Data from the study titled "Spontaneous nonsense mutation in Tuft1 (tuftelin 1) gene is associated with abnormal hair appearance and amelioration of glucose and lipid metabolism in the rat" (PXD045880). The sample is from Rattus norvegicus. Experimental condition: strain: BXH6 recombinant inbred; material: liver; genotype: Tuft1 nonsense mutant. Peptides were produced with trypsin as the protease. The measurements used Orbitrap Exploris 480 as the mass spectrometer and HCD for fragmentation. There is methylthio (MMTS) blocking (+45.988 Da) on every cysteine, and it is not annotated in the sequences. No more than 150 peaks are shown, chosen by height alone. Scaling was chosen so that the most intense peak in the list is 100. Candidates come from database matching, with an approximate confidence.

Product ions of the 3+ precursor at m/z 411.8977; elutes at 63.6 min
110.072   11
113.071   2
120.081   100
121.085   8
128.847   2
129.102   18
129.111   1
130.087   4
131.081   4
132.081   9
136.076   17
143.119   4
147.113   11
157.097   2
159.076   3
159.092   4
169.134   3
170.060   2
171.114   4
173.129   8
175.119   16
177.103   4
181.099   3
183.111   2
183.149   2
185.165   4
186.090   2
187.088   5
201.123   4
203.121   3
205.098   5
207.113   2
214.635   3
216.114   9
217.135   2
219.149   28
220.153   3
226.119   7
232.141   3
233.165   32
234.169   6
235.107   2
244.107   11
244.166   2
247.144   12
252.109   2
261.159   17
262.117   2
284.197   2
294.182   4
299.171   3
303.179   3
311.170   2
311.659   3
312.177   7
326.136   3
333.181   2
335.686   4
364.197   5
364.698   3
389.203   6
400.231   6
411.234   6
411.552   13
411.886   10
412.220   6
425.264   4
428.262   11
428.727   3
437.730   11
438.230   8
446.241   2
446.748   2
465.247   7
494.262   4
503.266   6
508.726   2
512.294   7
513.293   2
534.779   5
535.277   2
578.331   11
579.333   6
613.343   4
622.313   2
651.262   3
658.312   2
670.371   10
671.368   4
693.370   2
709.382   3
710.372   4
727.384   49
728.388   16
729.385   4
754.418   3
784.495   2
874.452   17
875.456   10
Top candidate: LFVFGGTSIHR
P(correct): 99%
Mods: none; Formula: C58H88N16O14; Calculated mass: 1232.6666 Da; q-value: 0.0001; Species: Rattus norvegicus; Residues the ladder does not order: L1-F2
Peak assignments:
110.072 H immonium
120.081 F immonium
121.085 F immonium M+1
131.081 int(GT-CO)
159.076 int(GT)
173.129 int(SI-CO)
175.119 y1
177.103 int(FG-CO)
183.111 int(SI-H2O)
201.123 int(SI)
205.098 int(FG)
219.149 int(FV-CO)
220.153 int(FV-CO) M+1
233.165 a2
234.169 a2 M+1
247.144 int(FV)
261.159 b2
262.117 int(FGG)
312.177 y2
335.686 y6 2+
364.197 y7 2+
364.698 y7 2+ M+1
425.264 y3
428.727 y8-H2O 2+
437.730 y8 2+
438.230 y8 2+ M+1
512.294 y4
513.293 y4 M+1
613.343 y5
670.371 y6
671.368 y6 M+1
709.382 y7-H2O
727.384 y7
728.388 y7 M+1
729.385 y7 M+2
874.452 y8
875.456 y8 M+1